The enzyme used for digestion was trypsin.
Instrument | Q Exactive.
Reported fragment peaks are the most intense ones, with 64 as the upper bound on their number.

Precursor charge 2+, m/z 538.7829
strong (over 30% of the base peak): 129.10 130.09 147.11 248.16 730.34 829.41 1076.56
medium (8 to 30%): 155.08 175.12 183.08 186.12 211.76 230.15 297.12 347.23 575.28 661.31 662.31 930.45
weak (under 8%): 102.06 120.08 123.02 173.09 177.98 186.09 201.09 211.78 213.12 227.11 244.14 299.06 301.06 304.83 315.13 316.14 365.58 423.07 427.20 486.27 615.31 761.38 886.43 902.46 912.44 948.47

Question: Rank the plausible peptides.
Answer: SRELEDVTK, probability 99%

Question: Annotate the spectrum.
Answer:
147.11 y1
248.16 y2
347.23 y3
244.14 b2
486.27 b4
615.31 b5
730.34 b6
829.41 b7
930.45 b8
129.10 y1-H2O
130.09 y1-NH3
230.15 y2-H2O
227.11 b2-NH3
912.44 b8-H2O
902.46 a8
1076.56 precursor
102.06 imm. E

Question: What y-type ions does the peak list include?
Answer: y1, y2 and y3.

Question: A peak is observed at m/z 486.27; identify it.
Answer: The peak at m/z 486.27 is b4: the first 4 residues (SREL), charge 1+.

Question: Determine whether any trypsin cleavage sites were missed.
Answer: 1, namely after R2.